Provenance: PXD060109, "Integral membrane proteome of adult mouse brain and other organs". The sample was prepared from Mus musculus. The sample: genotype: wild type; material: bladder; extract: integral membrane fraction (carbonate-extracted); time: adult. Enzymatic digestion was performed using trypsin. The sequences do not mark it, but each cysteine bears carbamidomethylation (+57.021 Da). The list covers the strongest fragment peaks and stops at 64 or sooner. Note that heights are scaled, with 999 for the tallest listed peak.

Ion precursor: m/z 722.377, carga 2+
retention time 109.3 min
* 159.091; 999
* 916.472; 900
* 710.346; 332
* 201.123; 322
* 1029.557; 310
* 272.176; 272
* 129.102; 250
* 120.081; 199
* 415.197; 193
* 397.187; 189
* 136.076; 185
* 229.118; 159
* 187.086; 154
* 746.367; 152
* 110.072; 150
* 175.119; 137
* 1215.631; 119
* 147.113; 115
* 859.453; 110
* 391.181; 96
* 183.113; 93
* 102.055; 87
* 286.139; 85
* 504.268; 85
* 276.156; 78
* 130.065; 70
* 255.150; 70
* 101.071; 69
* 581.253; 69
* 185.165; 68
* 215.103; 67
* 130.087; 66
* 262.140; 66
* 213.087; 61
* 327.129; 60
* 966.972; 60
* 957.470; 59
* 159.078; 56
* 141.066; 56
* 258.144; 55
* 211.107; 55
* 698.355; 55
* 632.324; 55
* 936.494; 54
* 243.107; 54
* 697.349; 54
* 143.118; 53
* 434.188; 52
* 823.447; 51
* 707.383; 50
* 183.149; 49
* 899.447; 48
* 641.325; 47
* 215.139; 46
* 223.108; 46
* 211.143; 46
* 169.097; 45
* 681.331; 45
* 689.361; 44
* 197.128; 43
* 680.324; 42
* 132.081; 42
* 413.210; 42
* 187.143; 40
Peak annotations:
147.113: y1 +K
276.156: y2 +E
391.181: y3 +D
504.268: y4 +L
632.324: y5 +Q
746.367: y6 +N
859.453: y7 +L
916.472: y8 +G
1029.557: y9 +I
1215.631: y10 +W
229.118: b2 +EV
415.197: b3 +W
129.102: y1-18
130.087: y1-17
258.144: y2-18
899.447: y8-17
211.107: b2-18
397.187: b3-18
102.055: a1
201.123: a2
243.107: internal-NQ
101.071: immonium Q
159.091: immonium W
Leading candidate: EVWIGLNQLDEK (confident)
Molecular formula: C65H102N16O21 | Calculated mass: 1442.7405 Da | Matched intensity: 58% | Protein match: Secretory phospholipase A2 receptor (Pla2r1, Q62028) | Protein's organism: Mus musculus | Order taken from the database: E1-V2